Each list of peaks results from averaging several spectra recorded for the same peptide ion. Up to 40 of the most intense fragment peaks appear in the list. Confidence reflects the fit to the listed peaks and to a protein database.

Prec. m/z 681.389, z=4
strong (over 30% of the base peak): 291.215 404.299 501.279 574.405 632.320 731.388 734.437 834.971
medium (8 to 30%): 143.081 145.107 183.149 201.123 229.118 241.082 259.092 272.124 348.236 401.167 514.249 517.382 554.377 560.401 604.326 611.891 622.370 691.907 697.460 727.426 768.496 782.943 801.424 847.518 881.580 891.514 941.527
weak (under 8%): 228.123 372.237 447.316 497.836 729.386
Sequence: (+144.10)-LNEMVPLISQAC(+57.02)DLLLAHLK(+144.10)R (secure, 99%)
Elemental formula: C115[13C]6H208N32[15N]2O32S2 | Cleavages seen: 16 of 20 | Stretches of unproven order: L1-N2, P6-L7, S9-Q10, K20-R21
Assigned peaks:
whole tag	145.107
internal IS	201.123
internal DL	229.118
b2	372.237
y2	447.316
y7^2	497.836
b3	501.279
y8^2	554.377
y3	560.401
a4	604.326
y9^2	611.891
b4	632.320
y10^2	691.907
y4	697.460
y11^2	727.426
b5	731.388
y5	768.496
y12-17^2	782.943
y13^2	834.971
y6	881.580
y14^2	891.514
b7	941.527

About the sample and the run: Species sampled: Plasmodium falciparum. Fragmentation mode: HCD.